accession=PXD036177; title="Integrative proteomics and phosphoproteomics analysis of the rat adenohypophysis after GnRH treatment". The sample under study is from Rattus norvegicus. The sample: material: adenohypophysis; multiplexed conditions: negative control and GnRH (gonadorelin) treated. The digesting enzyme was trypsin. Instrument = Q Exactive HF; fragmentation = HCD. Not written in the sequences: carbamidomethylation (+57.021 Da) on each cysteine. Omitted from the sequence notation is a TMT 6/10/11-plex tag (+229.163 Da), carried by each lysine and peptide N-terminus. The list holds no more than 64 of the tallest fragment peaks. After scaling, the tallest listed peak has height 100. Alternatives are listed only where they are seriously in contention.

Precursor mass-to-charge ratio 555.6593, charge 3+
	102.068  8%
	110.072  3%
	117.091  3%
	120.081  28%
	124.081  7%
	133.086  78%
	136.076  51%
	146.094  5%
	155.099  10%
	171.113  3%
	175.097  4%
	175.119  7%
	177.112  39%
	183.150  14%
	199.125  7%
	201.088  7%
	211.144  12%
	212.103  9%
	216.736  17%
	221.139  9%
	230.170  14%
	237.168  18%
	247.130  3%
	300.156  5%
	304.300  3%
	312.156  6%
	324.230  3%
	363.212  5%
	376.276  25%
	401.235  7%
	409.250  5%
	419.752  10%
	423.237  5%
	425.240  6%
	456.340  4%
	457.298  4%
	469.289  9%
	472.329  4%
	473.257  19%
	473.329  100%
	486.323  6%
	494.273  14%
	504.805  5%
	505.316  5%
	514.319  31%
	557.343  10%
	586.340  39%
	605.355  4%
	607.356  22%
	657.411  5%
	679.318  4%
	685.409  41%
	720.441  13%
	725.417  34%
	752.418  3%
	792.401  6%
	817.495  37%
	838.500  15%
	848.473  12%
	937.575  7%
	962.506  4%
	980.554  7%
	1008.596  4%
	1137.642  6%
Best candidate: DQLVYPLLAFTR
Est. probability: 99%
Modified residues: only the fixed ones; Elemental formula: C76[13C]4H126N17[15N]O20; Mass error: +3.6 ppm; Share of listed intensity explained: 35%; Bonds covered: 9 of 11; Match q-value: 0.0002; From protein: F-box only protein 7 (Fbxo7, Q68FS3); Protein positions: 310-321; Organism: Rattus norvegicus; Neutral mass: 1663.956 Da; Order taken from the database: D1-Q2, F10-T11
Explained peaks:
- immonium F, 120.081
- immonium Y, 136.076
- y(1), 175.119
- intact tag, 230.170
- int. PLL, 324.230
- y(7)^2+, 409.250
- y(3), 423.237
- b(2), 473.257
- y(4), 494.273
- b(3), 586.340
- y(5), 607.356
- a(4), 657.411
- b(4), 685.409
- y(6), 720.441
- y(7), 817.495
- b(5), 848.473
- y(8), 980.554